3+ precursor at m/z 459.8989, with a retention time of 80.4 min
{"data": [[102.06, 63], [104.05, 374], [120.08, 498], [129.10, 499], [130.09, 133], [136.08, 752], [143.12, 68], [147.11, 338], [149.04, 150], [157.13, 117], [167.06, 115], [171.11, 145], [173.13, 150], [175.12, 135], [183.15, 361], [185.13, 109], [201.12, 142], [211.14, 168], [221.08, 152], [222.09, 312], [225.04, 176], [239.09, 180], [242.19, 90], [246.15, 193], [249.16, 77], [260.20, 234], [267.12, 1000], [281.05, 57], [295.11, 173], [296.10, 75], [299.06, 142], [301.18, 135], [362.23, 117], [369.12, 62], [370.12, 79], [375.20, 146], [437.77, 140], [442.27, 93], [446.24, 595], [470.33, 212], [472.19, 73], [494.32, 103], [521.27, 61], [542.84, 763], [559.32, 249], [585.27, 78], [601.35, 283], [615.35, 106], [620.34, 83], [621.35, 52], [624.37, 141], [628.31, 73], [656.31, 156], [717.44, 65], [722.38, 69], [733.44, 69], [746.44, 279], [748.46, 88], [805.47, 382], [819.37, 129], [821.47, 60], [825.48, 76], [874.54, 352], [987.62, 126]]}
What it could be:
- C(pyrocam)KEALAYIAEAR (confidence 0.70)
Precursor neutral mass: 1376.675 Da
Fragment ions: 175.12 -> y1, 246.15 -> y2, 375.20 -> y3, 446.24 -> y4, 559.32 -> y5, 722.38 -> y6, 472.19 -> b4, 585.27 -> b5, 656.31 -> b6, 819.37 -> b7, 628.31 -> a6, 442.27 -> int. KEAL, 102.06 -> imm. E, 136.08 -> imm. Y

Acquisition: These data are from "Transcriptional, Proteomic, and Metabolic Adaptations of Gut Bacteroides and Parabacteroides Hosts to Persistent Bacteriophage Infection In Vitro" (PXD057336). Protein cleavage by trypsin. Fragment spectra were generated by HCD and measured on Orbitrap Exploris 480.